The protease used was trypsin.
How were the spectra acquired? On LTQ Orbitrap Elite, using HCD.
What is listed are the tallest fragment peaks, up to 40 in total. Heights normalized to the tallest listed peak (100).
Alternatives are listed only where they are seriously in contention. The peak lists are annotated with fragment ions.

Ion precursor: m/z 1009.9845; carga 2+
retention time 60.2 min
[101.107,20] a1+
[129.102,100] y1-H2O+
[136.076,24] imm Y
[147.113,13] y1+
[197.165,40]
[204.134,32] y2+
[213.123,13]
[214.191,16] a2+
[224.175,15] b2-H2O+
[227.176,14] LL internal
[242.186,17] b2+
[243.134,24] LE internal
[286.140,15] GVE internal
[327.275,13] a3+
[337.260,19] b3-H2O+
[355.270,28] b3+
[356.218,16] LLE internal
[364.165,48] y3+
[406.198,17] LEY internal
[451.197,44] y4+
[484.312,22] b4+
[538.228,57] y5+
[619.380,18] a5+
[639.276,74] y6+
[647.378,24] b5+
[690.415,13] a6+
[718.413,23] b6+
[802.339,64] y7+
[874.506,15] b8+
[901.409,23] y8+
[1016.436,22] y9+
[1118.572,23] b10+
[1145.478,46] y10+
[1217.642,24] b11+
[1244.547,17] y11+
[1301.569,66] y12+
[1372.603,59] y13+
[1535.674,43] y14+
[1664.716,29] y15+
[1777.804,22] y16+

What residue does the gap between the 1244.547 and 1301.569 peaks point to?
Measured gap 57.022 versus residue mass 57.021: a match to glycine (G).

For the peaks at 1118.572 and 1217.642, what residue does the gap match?
The match is valine (V): gap 99.070, residue mass 99.068.

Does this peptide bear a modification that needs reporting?
Yes. Modification entry: carbamidomethylation on C16.

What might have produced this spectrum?
KLLEYAGVEDVYTSSC[+57.0215]GK
Assignment confidence: 99%

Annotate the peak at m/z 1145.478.
Identity of m/z 1145.478: y10+ - the last 10 residues (EDVYTSSCGK), charge 1+.

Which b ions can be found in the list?
b2, b3, b4, b5, b6, b8, b10 and b11.

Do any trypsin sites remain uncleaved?
The enzyme failed to cut after K1, giving a count of 1.

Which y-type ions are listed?
y1, y2, y3, y4, y5, y6, y7, y8, y9, y10, y11, y12, y13, y14, y15 and y16.